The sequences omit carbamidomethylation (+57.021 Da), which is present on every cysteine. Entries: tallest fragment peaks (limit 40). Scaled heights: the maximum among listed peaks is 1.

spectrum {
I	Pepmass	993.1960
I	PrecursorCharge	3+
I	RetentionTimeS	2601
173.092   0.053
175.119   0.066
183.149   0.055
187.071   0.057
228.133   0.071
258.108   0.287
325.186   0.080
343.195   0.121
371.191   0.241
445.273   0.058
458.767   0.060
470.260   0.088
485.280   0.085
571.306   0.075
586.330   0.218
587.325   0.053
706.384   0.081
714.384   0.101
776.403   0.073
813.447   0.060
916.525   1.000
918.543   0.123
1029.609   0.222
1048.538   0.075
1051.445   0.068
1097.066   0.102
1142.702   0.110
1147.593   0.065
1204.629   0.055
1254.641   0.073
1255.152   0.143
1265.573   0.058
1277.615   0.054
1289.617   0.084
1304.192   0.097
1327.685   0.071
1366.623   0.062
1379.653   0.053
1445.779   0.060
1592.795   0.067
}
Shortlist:
#1 ADAIVTLTPHQGQEASSELLPINFGGLAK (high, 99%)
PTMs: none | Monoisotopic mass: 2976.5557 Da | Error: +3.5 ppm | Intensity explained: 72% | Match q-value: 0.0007 | Measured neutral mass: 2976.566 Da | Residues whose order the peaks leave open: A1-D2, L7-T8, H10-Q11, Q13-A15, S16-E18, P21-I22, N23-F24, G25-K29
What each peak is: 445.273 y5, 706.384 y7, 916.525 y9, 458.767 y9^2, 1029.609 y10, 1142.702 y11, 1445.779 y14, 1048.538 y20^2, 1097.066 y21^2, 1254.641 y24^2, 1304.192 y25^2, 187.071 b2, 258.108 b3, 371.191 b4, 470.260 b5, 571.306 b6, 1147.593 b11, 1204.629 b12, 714.384 y14-18^2, 343.195 a4, 228.133 internal IN, 325.186 internal PIN, 1255.152 y24^2 13C

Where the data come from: The biological material was derived from Nicotiana benthamiana. Sample conditions: material: leaf; treatment: AZD-8055 (TOR inhibitor); dose: 10 µM. Cleaved with trypsin. The measurements used Q Exactive as the mass spectrometer and HCD for fragmentation.